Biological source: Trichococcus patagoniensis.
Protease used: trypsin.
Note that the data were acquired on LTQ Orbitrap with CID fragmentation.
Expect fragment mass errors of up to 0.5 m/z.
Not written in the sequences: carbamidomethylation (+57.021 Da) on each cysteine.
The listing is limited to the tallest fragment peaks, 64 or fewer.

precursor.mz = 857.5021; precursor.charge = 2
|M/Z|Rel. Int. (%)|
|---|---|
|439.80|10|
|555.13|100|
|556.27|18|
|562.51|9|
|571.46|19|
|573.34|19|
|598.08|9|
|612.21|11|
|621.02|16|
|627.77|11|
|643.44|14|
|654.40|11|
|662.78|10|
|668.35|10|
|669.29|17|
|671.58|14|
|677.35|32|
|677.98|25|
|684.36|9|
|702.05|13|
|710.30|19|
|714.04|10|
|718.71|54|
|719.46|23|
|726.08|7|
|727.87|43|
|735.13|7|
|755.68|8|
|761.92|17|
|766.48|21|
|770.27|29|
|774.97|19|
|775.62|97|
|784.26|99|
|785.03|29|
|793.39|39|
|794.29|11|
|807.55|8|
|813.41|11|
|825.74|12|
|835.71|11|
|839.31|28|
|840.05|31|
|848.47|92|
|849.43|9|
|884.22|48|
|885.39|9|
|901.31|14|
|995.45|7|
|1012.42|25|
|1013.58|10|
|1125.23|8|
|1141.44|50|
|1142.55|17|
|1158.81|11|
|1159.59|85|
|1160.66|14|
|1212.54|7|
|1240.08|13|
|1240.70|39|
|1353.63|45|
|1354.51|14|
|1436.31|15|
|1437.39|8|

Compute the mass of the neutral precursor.
1712.990 Da, found by subtracting 1.00728 from the m/z and multiplying the difference by 2.

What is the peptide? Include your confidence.
LRVADNSGAKEVLTIK, probability 99%

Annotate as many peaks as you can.
b5 (555.13), y5 (573.34), b6 (669.29), b13^2 (677.35), y6-18 (684.36), b14^2 (727.87), b15^2 (784.26), b8 or y7-17 (813.41), precursor-18^2 (848.47), b9 (884.22), b9+i (885.39), y8 (901.31), b10-17 (995.45), b10 (1012.42), b10+i (1013.58), b11 (1141.44), y11 (1159.59), y11+i (1160.66), a12 (1212.54), b12 (1240.70), b13 (1353.63), b13+i (1354.51)